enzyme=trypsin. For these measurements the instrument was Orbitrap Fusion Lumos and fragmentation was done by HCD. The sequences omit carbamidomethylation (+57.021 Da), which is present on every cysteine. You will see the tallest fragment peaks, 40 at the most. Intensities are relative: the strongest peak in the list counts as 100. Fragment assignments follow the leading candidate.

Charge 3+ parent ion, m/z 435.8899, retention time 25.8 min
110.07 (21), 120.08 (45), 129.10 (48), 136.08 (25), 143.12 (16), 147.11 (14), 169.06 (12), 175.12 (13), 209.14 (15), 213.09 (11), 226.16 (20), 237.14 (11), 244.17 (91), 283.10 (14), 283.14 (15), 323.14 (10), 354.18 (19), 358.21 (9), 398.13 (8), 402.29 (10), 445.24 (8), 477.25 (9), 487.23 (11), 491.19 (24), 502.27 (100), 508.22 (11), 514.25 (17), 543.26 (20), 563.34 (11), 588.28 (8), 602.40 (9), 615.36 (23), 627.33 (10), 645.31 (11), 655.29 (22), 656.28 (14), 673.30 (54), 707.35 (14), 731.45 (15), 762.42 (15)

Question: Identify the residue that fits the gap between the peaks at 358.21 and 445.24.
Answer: The residue matching the gap of 87.03 is serine (S), residue mass 87.03.

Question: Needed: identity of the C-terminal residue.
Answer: Lysine, symbol K.

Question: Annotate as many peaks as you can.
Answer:
m/z 147.11: y1
m/z 244.17: y2
m/z 358.21: y3
m/z 445.24: y4
m/z 502.27: y5
m/z 615.36: y6
m/z 762.42: y7
m/z 129.10: y1-H2O
m/z 226.16: y2-H2O
m/z 169.06: b2-H2O
m/z 283.10: b3-H2O
m/z 398.13: b4-H2O
m/z 673.30: b6-H2O
m/z 120.08: imm F

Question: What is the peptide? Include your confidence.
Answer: EGNDKFLGSNPK (99%)

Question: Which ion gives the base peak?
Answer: It is y5 at m/z 502.27: the last 5 residues (GSNPK), charge 1+.